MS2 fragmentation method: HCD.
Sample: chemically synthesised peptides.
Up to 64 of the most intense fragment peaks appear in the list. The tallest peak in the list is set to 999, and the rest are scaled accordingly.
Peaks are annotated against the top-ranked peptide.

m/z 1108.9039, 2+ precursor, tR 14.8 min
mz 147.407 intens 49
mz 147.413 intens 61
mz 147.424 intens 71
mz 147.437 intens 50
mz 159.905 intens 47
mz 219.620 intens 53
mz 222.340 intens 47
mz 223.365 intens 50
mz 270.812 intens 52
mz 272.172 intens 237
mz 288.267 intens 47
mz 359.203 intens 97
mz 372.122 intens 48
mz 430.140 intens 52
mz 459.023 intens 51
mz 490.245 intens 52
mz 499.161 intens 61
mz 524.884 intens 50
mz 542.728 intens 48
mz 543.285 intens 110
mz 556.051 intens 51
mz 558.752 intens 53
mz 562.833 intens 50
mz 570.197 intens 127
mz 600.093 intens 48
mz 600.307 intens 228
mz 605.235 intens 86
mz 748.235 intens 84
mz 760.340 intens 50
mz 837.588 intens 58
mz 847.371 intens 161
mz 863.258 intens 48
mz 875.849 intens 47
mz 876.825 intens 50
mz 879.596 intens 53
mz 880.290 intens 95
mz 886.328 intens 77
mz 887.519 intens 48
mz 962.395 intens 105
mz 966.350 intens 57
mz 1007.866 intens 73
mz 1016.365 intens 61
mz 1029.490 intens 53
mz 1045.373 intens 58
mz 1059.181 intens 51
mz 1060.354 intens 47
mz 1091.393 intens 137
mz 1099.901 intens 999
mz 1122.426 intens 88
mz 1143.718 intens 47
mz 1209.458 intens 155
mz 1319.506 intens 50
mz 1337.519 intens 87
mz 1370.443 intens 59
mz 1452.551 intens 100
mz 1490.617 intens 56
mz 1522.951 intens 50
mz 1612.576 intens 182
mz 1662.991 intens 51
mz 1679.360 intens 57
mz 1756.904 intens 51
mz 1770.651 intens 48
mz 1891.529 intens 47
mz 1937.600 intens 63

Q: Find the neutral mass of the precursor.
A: 2215.793 Da, where the mass equals 2 times (m/z − 1.00728).

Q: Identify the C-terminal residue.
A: R, arginine.

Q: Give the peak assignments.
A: 272.172 is y2, 359.203 is y3, 430.140 is b4-NH3, 543.285 is y5, 600.307 is y6, 605.235 is b6, 748.235 is b7-NH3, 760.340 is y7, 847.371 is y8, 863.258 is b8-NH3, 876.825 is y16-H2O++, 880.290 is b8, 962.395 is y9, 1016.365 is y18++, 1099.901 is prec-H2O++, 1122.426 is y10, 1209.458 is y11, 1319.506 is y12-H2O, 1337.519 is y12, 1370.443 is b12, 1452.551 is y13, 1612.576 is y14, 1770.651 is y16

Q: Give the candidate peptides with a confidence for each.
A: QGTC(cam)SAC(cam)DQSC(cam)DSC(cam)GPSSPR
Match confidence: 99%

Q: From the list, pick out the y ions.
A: y2, y3, y5, y6, y7, y8, y9, y10, y11, y12, y13, y14, y16 and y18.

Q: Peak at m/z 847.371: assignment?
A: The ion y8 gives the peak at m/z 847.371; it corresponds to the last 8 residues (SCGPSSPR), charge 1+.

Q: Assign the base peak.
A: The peak at m/z 1099.901 is assigned to prec-H2O++, which represents the whole peptide after loss of water.

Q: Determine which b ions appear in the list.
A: b6, b8 and b12.